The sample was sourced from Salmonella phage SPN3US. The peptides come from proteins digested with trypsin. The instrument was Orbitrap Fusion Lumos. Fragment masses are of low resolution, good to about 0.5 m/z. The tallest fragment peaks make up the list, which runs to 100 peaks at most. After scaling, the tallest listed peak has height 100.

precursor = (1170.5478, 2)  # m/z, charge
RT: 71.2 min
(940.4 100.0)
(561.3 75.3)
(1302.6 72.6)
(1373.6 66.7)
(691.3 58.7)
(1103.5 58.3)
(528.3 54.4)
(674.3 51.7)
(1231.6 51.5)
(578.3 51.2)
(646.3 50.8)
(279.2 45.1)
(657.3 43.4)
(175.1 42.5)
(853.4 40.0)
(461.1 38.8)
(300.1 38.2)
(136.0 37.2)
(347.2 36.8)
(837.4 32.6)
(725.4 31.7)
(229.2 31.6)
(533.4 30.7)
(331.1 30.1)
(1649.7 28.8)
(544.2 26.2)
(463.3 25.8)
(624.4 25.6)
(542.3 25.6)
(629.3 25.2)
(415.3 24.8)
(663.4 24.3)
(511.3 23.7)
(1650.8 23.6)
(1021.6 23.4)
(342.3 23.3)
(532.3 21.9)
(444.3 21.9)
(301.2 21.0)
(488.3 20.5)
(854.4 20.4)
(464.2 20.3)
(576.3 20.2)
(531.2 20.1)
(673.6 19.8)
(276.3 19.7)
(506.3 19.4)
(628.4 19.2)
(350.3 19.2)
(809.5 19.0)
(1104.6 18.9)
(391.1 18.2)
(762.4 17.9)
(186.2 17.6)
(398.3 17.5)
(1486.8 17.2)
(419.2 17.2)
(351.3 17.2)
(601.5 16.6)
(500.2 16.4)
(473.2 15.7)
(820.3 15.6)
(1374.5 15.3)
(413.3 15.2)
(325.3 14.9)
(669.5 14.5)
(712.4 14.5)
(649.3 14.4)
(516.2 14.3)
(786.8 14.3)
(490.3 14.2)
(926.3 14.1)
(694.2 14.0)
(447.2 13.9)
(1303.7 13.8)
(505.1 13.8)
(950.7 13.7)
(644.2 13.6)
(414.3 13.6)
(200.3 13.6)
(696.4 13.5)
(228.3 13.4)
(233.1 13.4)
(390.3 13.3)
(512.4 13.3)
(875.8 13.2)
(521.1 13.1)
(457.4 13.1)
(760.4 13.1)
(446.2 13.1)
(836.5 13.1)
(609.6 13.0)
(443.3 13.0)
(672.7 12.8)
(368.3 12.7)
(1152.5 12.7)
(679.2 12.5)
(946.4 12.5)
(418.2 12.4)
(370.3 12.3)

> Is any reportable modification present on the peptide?
None to report.

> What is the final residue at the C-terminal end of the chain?
Arginine, i.e. R.

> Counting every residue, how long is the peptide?
20 residues.

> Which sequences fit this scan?
YDANNIYLAAQYSQTYNATR
Certainty: secure

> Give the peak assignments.
175.1 [y_1] | 276.3 [y_2] | 279.2 [b_2] | 347.2 [y_3] | 350.3 [b_3] | 444.3 [y_4-NH3] | 446.2 [b_4-H2O] | 447.2 [b_4-NH3] | 461.1 [y_4] | 464.2 [b_4] | 561.3 [b_5-NH3] | 578.3 [b_5] | 624.4 [y_5] | 663.4 [a_6] | 674.3 [b_6-NH3] | 691.3 [b_6] | 725.4 [y_6] | 836.5 [y_7-NH3 or b_7-H2O] | 837.4 [b_7-NH3] | 853.4 [y_7] | 854.4 [b_7] | 940.4 [y_8] | 1103.5 [y_9] | 1104.6 [y_9 iso1] | 1231.6 [y_10] | 1302.6 [y_11] | 1303.7 [y_11 iso1] | 1373.6 [y_12] | 1374.5 [y_12 iso1] | 1486.8 [y_13] | 1649.7 [y_14] | 1650.8 [y_14 iso1]

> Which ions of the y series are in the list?
y1, y2, y3, y4, y5, y6, y7, y8, y9, y10, y11, y12, y13 and y14.

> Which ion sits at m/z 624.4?
That's y_5 at m/z 624.4, in other words the last 5 residues (YNATR), charge 1+.